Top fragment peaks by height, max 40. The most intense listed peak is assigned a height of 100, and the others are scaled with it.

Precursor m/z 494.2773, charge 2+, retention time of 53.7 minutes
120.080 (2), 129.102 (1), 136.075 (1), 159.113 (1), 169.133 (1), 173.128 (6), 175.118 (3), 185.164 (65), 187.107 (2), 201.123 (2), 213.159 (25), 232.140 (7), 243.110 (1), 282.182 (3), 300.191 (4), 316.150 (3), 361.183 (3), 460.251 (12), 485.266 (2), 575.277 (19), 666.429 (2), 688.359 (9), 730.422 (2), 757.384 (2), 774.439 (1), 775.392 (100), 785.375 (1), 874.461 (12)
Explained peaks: {"int. VS-CO": 159.113, "int. SL-CO": 173.128, "y1": 175.118, "a2": 185.164, "int. VS": 187.107, "int. SL": 201.123, "b2": 213.159, "y2": 232.140, "b3-H2O": 282.182, "b3": 300.191, "int. SLD": 316.150, "y3": 361.183, "y4": 460.251, "p-H2O(2+)": 485.266, "y5": 575.277, "y6": 688.359, "y7-H2O": 757.384, "y7": 775.392, "y8": 874.461}
What it could be:
  IVSLDVEGR (high)
Modified residues: none
Formula: C42H74N12O15
Organism: Marchantia polymorpha
Residues the ladder does not order: none

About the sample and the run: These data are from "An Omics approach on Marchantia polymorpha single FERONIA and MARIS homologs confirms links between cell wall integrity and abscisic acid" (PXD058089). Taxon: Marchantia polymorpha. Conditions of this sample: run type: fraction series; material: thallus with rhizoids; pooled conditions: Tak-1, Tak-2, Mpfer-1, Mpmri-1; extract: strong cation exchange fractionation; fraction: SCX fraction 6. Digest: trypsin. Data were collected with HCD fragmentation on Q Exactive Plus.